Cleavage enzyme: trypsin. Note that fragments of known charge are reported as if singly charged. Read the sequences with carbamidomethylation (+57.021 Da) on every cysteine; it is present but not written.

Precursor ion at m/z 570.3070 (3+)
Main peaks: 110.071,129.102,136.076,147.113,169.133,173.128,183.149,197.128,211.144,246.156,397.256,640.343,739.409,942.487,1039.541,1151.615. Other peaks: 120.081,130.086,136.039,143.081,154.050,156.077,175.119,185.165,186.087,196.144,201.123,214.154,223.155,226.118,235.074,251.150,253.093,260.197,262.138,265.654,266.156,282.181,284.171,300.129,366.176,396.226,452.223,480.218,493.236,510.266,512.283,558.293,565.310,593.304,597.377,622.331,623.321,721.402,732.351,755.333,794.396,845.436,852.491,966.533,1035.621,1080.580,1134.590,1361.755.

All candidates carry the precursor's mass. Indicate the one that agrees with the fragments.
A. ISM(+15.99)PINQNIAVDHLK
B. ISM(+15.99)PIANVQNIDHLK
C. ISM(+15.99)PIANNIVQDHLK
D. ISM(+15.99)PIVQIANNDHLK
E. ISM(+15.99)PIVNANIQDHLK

The answer is C. b and y ions with a match: 8 for A, 11 for B, 13 for C, 8 for D and 9 for E.

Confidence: almost certain
Fragment ions: 110.071 -> H immonium; 129.102 -> y1-H2O; 130.086 -> y1-NH3; 147.113 -> y1; 173.128 -> a2; 201.123 -> b2; 260.197 -> y2; 282.181 -> PIA internal; 300.129 -> ANN internal; 366.176 -> DHL internal; 396.226 -> PIAN internal; 397.256 -> y3; 480.218 -> VQDH internal; 510.266 -> PIANN internal; 512.283 -> y4; 558.293 -> b5; 622.331 -> y5-H2O; 623.321 -> y5-NH3; 640.343 -> y5; 721.402 -> y6-H2O; 739.409 -> y6; 852.491 -> y7; 966.533 -> y8; 1080.580 -> y9; 1134.590 -> y10-NH3; 1151.615 -> y10; 1361.755 -> y12